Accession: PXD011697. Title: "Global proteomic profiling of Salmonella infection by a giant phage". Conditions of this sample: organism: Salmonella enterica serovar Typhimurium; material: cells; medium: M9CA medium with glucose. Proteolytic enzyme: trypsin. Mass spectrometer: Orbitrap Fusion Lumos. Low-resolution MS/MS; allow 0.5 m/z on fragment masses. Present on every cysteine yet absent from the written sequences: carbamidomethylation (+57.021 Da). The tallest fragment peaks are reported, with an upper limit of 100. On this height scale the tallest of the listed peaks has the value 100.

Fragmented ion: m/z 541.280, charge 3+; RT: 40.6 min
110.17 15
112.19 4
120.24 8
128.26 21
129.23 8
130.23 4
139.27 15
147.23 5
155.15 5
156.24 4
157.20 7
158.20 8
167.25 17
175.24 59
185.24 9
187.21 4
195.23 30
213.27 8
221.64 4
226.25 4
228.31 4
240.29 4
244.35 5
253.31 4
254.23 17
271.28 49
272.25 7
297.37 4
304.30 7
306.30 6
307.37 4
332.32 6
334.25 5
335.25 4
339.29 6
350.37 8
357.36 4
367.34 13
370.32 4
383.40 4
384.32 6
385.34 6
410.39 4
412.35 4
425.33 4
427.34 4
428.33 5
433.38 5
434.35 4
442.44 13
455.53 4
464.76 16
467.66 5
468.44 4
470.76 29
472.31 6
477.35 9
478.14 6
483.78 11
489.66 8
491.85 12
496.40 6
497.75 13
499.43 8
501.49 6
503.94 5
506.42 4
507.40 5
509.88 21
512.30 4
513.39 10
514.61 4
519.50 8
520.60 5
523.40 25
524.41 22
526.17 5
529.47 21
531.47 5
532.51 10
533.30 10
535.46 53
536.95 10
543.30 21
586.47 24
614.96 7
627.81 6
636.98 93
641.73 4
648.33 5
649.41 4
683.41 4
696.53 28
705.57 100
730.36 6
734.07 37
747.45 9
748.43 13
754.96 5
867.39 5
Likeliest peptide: (+42.01)-IGHTVEREDTPAVR
P(correct): 0.75
Peak labels:
110.17  Imm-H
128.26  a1
158.20  y1-NH3
175.24  y1
185.24  a2
195.23  b2-H2O
213.27  b2
350.37  b3
442.44  y4
535.46  precursor-H2O+++
536.95  y9++
543.30  y5
586.47  y10++
636.98  y11++
705.57  y12++
734.07  y13++